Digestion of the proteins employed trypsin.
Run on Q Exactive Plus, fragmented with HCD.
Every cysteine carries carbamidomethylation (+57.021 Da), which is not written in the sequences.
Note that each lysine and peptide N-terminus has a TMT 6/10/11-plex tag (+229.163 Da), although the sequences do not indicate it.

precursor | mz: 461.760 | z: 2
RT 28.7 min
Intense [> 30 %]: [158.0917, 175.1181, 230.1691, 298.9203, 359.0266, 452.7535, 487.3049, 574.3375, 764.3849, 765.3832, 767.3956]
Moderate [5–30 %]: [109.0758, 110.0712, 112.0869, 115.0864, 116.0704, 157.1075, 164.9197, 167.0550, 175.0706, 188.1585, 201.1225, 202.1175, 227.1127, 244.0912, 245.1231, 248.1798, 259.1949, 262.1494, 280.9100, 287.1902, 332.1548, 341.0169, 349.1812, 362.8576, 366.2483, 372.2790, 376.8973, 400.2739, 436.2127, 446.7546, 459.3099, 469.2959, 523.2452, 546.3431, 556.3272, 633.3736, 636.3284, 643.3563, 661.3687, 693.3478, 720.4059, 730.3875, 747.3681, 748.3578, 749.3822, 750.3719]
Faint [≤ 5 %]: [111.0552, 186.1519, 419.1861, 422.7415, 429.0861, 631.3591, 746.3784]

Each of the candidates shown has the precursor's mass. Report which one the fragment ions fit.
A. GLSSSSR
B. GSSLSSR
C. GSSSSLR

A

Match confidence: 99%
Matched peaks: 175.1181 (y1), 158.0917 (y1-NH3), 230.1691 (intact tag), 452.7535 (p-H2O^2+), 574.3375 (b4), 487.3049 (b3), 661.3687 (b5), 400.2739 (b2), 245.1231 (y2-NH3), 287.1902 (b1), 633.3736 (a5), 643.3563 (b5-H2O), 112.0869 (immonium R-NH3), 523.2452 (y5), 556.3272 (b4-H2O), 372.2790 (a2), 546.3431 (a4), 469.2959 (b3-H2O), 262.1494 (y2), 332.1548 (y3-NH3), 459.3099 (a3), 259.1949 (a1), 436.2127 (y4), 730.3875 (b6-H2O), 636.3284 (y6), 349.1812 (y3), 157.1075 (y1-H2O), 201.1225 (int(LS)), 175.0706 (int(SS)), 419.1861 (y4-NH3)